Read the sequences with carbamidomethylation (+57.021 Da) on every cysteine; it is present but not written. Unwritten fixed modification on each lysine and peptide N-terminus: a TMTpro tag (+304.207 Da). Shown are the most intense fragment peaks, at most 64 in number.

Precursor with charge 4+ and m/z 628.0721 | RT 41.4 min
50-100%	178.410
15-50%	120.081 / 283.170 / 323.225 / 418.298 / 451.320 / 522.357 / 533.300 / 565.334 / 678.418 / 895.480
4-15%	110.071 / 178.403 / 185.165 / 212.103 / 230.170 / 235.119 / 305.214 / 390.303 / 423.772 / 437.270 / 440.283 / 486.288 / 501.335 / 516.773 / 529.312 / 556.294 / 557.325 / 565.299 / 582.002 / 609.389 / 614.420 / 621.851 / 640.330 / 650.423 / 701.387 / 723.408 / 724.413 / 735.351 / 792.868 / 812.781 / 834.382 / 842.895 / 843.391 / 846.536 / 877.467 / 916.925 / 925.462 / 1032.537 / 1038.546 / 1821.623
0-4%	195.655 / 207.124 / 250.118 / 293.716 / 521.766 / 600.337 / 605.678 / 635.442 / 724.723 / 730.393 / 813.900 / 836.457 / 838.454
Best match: IM(+15.99)LFTNED(-18.01)NPHGNDSAK
P(correct): 0.50
Next best: IM(+15.99)LFTNE(-18.01)DNPHGNDSAK [0.30]; IM(+15.99)LFT(-18.01)NEDNPHGNDSAK [0.05]
Positional isomers that this scan does not fully resolve.
Source protein: X-ray repair cross-complementing protein 6 (XRCC6, P12956) | Position in protein: 166-182 | Species: Homo sapiens
Assignments under the best match:
m/z 110.071: immonium H
m/z 120.081: immonium F
m/z 207.124: int PH-28
m/z 212.103: int NP
m/z 235.119: int PH
m/z 305.214: whole tag
m/z 390.303: a1
m/z 418.298: b1
m/z 451.320: y1
m/z 501.335: b2-64
m/z 516.773: y7^2
m/z 522.357: y2
m/z 556.294: y8-18^2
m/z 565.299: y8^2
m/z 565.334: b2
m/z 609.389: y3
m/z 614.420: b3-64
m/z 650.423: a3
m/z 678.418: b3
m/z 724.413: y4
m/z 735.351: y11^2
m/z 834.382: y13-17^2
m/z 838.454: y5
m/z 842.895: y13^2
m/z 877.467: y6-18
m/z 895.480: y6
m/z 1032.537: y7

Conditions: Sampled organism(s): Homo sapiens. Experimental condition: strain: HCT116; material: cell lysate; extract: soluble fraction after 48-58 °C heat gradient; multiplexed treatments: water control, O-acetyl-ADP-ribose, ADP-ribose, nicotinamide, NAD, AMP (1 mM each). The proteins had been digested by trypsin. The fragmentation method was HCD, and the measurements were made on Orbitrap Fusion Lumos.